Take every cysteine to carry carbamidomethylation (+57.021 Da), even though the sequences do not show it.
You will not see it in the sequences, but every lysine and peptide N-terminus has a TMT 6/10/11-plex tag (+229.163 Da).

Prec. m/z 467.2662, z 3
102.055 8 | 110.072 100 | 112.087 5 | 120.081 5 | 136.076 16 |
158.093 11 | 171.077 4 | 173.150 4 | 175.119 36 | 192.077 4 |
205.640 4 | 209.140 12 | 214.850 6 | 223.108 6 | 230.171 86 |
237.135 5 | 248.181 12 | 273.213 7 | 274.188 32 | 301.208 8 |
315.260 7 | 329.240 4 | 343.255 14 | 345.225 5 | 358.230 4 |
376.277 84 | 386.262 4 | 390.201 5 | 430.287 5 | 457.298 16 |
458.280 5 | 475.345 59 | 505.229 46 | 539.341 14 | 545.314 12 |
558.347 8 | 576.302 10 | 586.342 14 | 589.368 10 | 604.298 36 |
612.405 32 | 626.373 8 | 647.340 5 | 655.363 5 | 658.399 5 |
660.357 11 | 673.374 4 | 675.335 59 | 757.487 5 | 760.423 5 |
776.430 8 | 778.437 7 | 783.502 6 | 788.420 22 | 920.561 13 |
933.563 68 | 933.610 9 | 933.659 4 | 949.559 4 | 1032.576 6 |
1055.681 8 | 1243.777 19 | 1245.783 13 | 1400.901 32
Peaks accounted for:
  102.055 imm E
  136.076 imm Y
  230.171 whole tag
  315.260 a1
  343.255 b1
  376.277 y1
  457.298 b2
  539.341 y2
  558.347 a3
  586.342 b3
  626.373 y3
  655.363 b4-H2O
  673.374 b4
Likeliest peptide: LNESTSYK [99%]
Modified residues: only the fixed ones
Monoisotopic mass: 1398.7760 Da
Error: +0.5 ppm
Cleavages seen: 7 of 7
Organism: Homo sapiens
Precursor neutral mass: 1398.777 Da
Residues the ladder does not order: none

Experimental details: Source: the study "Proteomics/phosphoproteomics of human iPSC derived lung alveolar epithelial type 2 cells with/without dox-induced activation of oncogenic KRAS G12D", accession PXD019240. organism=Homo sapiens. Conditions of this sample: strain: iPSC line with NKX2-1 GFP and SFTPC tdTomato reporters; material: iPSC-derived alveolar epithelial type 2 cells; genotype: doxycycline-inducible KRAS G12D in AAVS1; extract: whole proteome; tmt mix: doxycycline vs vehicle. For digestion, trypsin was used. What were the spectra measured on? Q Exactive HF-X. Where isotope peaks gave a fragment's charge, it was converted to its singly charged m/z.